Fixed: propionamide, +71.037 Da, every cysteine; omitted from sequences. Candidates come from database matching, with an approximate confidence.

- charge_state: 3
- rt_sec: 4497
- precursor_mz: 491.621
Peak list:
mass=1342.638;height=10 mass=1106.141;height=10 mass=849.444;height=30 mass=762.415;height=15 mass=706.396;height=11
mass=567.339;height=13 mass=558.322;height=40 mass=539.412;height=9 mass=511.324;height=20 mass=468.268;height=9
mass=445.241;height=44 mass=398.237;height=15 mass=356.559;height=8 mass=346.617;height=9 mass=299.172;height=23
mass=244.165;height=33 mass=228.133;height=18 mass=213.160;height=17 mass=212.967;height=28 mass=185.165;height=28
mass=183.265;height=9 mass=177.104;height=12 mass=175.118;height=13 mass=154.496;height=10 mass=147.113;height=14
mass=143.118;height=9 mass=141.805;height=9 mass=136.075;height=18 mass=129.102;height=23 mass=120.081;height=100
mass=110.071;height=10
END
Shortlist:
1. VILNALSGFISNPK	secure, 99%
Formula: C68H113N17O19 | Matched intensity: 66% | Backbone bonds with an ion: 8 of 13 | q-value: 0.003 | Taxon: Bos taurus | Precursor neutral mass: 1471.841 Da | Stretches of unproven order: V1-I2, L3-A5, G8-F9, S11-N12
Annotation:
120.081,immonium F
129.102,y1-18
147.113,y1
185.165,a2
213.160,b2
228.133,LN internal
244.165,y2
299.172,LNA internal
445.241,y4
511.324,b5
558.322,y5
762.415,y7
849.444,y8

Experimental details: Biological source: Bos taurus. Sample conditions: strain: German Holstein; material: kidney cortex and medulla; medium: total mixed ration, 15% crude protein. Peptides were produced with trypsin as the protease. For these measurements the instrument was Q Exactive HF.